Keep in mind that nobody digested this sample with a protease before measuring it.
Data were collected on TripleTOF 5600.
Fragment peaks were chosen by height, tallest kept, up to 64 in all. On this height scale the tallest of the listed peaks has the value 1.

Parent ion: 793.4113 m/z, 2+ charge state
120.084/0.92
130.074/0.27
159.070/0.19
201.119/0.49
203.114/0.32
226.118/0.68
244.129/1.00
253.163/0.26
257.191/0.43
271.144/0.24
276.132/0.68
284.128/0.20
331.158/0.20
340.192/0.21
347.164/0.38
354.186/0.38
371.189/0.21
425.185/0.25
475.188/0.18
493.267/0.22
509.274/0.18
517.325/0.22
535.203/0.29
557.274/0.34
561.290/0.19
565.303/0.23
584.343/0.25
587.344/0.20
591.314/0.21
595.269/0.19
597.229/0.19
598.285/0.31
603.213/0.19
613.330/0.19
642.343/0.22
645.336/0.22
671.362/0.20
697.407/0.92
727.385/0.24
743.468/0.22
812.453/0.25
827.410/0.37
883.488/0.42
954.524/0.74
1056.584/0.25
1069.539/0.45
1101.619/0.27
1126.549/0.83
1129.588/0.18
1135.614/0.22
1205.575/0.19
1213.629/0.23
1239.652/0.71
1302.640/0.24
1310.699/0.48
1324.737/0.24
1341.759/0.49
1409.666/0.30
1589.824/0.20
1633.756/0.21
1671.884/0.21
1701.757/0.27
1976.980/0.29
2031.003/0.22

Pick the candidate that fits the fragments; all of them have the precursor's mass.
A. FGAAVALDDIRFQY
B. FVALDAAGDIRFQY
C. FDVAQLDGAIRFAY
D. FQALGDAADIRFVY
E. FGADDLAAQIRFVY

The answer is D, FQALGDAADIRFVY. Number of matched b and y ions: 8 for A, 3 for B, 0 for C, 10 for D and 3 for E.

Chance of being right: 99%
Ion assignments: {"a1": 120.08, "b2": 276.13, "b3": 347.16, "y4": 584.34, "y5": 697.41, "y6": 812.45, "y7": 883.49, "y8": 954.52, "y9": 1069.54, "y10": 1126.55, "y11": 1239.65, "y12": 1310.70}